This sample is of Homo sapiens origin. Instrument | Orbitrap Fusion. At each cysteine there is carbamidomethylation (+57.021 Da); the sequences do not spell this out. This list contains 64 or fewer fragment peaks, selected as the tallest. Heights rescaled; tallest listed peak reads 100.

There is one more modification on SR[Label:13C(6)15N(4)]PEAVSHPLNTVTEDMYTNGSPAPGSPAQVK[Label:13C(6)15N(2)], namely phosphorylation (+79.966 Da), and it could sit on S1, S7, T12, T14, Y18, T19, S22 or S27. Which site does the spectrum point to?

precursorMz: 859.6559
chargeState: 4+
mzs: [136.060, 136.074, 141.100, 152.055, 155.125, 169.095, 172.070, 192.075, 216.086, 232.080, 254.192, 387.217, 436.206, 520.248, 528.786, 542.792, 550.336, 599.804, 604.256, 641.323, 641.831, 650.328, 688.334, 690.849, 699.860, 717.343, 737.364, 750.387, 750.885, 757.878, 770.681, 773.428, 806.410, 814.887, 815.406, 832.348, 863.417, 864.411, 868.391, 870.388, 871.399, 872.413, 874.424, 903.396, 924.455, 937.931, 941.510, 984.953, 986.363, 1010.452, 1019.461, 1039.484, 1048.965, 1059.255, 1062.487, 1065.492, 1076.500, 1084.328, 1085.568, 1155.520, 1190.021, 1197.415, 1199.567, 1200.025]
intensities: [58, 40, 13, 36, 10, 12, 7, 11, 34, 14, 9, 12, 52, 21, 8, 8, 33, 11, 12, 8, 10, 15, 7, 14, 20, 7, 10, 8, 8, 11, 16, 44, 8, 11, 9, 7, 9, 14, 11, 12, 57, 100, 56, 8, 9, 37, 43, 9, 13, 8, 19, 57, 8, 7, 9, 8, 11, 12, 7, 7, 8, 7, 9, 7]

Modification site S27, peptide SR[Label:13C(6)15N(4)]PEAVSHPLNTVTEDMYTNGSPAPGS[Phospho]PAQVK[Label:13C(6)15N(2)]. Take y8^2 at 436.206, y8 at 871.399 and y10 at 1039.484: this evidence fits S27 and not S22. The signal assigned to y8^2 at 436.206, y8 at 871.399 and y10 at 1039.484 is compatible with S27 and not with T19. Fits S27, not Y18: y8^2 at 436.206, y8 at 871.399 and y10 at 1039.484.

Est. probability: 0.99
Labelled peaks: y1 (155.13); y2 (254.19); y5 (550.34); y6 (717.34); y8 (871.40); y8^2 (436.21); y10 (1039.48); y10^2 (520.25); b6 (650.33); b7 (737.36); b8 (874.42); b10^2 (542.79); b11^2 (599.80); b13^2 (699.86); b14^2 (750.39); b15^2 (814.89); b16^2 (872.41); b17^2 (937.93); b18^2 (1019.46); b21^2 (1155.52); b21^3 (770.68); y8-H3PO4 (773.43); y8-H3PO4^2 (387.22); y10-H3PO4 (941.51); y12-H3PO4 (1085.57); b12-H2O^2 (641.32); b13-H2O^2 (690.85); b16-H2O^2 (863.42); b18-H2O^2 (1010.45); b22-H2O^2 (1190.02); int(PA-CO) (141.10); int(PA) (169.10); int(NG) (172.07); imm(Y) (136.07); b12-H2O^2 iso1 (641.83); b14^2 iso1 (750.89)